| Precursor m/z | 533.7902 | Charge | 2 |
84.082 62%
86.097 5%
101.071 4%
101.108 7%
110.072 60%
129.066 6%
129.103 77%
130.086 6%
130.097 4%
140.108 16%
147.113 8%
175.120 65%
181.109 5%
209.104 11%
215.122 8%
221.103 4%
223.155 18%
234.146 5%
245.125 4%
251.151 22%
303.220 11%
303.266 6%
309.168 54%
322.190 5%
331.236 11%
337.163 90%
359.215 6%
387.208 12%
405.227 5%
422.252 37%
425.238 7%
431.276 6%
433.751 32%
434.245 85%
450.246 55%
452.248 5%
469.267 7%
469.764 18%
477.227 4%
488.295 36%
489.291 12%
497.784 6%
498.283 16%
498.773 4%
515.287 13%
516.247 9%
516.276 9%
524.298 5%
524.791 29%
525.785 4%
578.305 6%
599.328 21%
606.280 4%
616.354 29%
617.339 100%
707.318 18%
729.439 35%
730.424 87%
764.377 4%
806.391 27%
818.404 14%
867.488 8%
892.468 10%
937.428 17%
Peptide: AGAHLQ[+0.9840]GGAKR - 0.99
Modifications: deamidation on Q6 | Molecular formula: C44H75N17O14 | Cleavages seen: 8 of 10 | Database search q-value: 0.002 | Protein: Glyceraldehyde-3-phosphate dehydrogenase (GAPDH, P04406) | Measured neutral mass: 1065.566 Da
Peak annotations:
mz,ion
84.082,imm(K-NH3)
86.097,imm(L/I)
101.071,a2
101.108,imm(K)
110.072,imm(H)
129.066,b2
175.120,y1
181.109,internal-AH-CO
209.104,internal-AH
223.155,internal-HL-CO
251.151,internal-HL
309.168,a4
322.190,internal-AHL
337.163,b4
422.252,a5
431.276,y4
434.245,y8²⁺
450.246,b5
469.764,y9²⁺
488.295,y5
524.791,parent-H2O²⁺
617.339,y6
730.424,y7
764.377,b9
867.488,y8
892.468,b10

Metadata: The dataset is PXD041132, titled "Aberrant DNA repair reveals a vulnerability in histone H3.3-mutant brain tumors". Species: Homo sapiens. Experimental condition: strain: U2OS; material: cells (histone gel bands from total extract). The peptides come from proteins digested with trypsin. Instrument: Q Exactive HF, HCD.